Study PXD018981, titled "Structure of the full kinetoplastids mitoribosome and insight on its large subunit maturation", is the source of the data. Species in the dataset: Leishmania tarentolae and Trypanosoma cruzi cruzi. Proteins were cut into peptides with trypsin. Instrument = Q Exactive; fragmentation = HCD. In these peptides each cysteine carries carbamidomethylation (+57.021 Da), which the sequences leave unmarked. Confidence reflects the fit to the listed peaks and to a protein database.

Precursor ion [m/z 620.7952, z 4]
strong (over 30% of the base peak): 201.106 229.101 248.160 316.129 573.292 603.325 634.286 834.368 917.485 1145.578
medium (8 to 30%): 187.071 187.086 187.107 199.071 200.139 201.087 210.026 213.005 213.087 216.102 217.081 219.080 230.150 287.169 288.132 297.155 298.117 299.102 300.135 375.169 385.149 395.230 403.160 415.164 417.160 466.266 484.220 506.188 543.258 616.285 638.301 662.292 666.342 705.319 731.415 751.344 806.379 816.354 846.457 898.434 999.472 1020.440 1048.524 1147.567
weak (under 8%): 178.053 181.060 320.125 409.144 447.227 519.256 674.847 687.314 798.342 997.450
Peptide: AKSMTDAEWESVPMADKHAFTK (99%)
Modifications: none; Intensity explained: 78%; Bonds covered: 17 of 21; Protein: Kinteoplast poly(A) polymerase complex 1 subunit (LtaPh_3228700, A0A640KPE5); Location: 96-117; Observed mass: 2479.152 Da
Peak assignments:
187.07	internal DA
187.11	internal SV
199.07	internal TD-H2O
200.14	b2
201.09	internal AE
201.11	internal PM-CO
217.08	internal TD
219.08	internal SM
229.10	internal PM
230.15	y2-H2O
248.16	y2
287.17	b3
288.13	internal EW-CO
298.12	internal EW-H2O
300.14	internal PMA
316.13	internal EW
320.13	internal SMT
385.15	internal WES-H2O
395.23	y3
403.16	internal WES
415.16	internal PMAD
417.16	internal TDAE
466.27	y4
519.26	b5
543.26	internal PMADK
573.29	y10++
603.33	y5
616.29	parent-H2O++++
634.29	b6
666.34	y12++
687.31	b7-H2O
705.32	b7
731.42	y6
816.35	b8-H2O
834.37	b8
846.46	y7
917.49	y8
1020.44	b9
1048.52	y9
1145.58	y10